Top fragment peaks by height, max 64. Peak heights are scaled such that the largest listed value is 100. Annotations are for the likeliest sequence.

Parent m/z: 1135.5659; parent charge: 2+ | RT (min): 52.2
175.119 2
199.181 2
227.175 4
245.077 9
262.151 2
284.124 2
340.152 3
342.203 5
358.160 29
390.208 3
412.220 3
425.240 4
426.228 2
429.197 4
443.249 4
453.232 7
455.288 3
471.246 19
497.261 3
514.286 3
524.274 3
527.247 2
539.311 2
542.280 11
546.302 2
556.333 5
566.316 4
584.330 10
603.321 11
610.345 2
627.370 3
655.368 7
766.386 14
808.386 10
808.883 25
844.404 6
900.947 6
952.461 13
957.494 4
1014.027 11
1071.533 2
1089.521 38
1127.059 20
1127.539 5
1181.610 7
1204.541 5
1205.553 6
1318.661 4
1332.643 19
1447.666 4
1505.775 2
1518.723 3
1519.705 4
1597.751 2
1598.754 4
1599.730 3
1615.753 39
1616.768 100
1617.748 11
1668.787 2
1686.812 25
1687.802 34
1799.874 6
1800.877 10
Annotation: y1 175.119, y2 262.151, y3 390.208, y5 546.302, y6 603.321, y7 766.386, y8 952.461, y9 1089.521, y10 1204.541, y11 1332.643, y12 1447.666, y13 1518.723, y14 1615.753, y14²⁺ 808.386, y15 1686.812, y16 1799.874, b2 245.077, b3 358.160, b4 471.246, b5 584.330, b6 655.368, b11 1181.610, b12 1318.661, y14-H2O 1597.751, y14-NH3 1598.754, y15-H2O 1668.787, b3-H2O 340.152, b4-H2O 453.232, b5-H2O 566.316, a4 443.249, a5 556.333, a6 627.370, parent-NH3²⁺ 1127.059, int. LL-CO 199.181, int. LL 227.175, int. PAD 284.124, int. DLL 342.203, int. PADK 412.220, int. DLLL 455.288, int. PADKD 527.247, y10 M+1 1205.553, y15 M+1 1687.802, y16 M+1 1800.877
Best match: EDLLLAPADKDHWYGGVQSR
Reliability: confident, 99%
Mods: none; Calculated monoisotopic mass: 2269.1127 Da; Mass error: +2.0 ppm; Species: Sordaria macrospora; Neutral mass: 2269.117 Da; Order not fixed by the main ion series: E1-D2, G16-V17

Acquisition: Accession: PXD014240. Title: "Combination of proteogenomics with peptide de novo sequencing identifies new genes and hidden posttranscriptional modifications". The material is from Sordaria macrospora. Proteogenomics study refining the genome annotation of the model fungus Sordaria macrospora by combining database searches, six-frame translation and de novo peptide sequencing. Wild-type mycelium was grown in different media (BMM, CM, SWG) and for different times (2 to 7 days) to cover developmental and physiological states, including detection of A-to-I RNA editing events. The sample: strain: R19027 (wild type); genotype: wild type; genome: PRJNA391581; material: mycelium; time: 7 days; medium: BMM liquid medium; method: trypsin digestion, pH 8. Proteins were cut into peptides with trypsin.